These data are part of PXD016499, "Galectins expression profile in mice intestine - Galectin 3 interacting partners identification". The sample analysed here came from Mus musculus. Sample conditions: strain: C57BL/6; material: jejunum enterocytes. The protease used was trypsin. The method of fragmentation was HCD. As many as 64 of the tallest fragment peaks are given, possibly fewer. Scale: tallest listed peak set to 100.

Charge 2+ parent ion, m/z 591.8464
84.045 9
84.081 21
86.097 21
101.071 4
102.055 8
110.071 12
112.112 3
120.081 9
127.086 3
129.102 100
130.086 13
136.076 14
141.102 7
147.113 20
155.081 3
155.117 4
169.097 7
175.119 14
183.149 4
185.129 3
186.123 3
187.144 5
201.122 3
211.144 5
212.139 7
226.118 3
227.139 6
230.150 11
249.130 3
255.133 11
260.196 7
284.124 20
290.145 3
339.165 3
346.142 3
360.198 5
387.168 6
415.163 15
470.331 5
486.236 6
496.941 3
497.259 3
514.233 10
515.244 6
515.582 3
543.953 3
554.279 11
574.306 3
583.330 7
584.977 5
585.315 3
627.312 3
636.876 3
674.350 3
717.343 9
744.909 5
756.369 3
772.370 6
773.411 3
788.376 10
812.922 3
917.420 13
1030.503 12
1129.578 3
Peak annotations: -
Peptide call: unknown
Observed mass: 1181.678 Da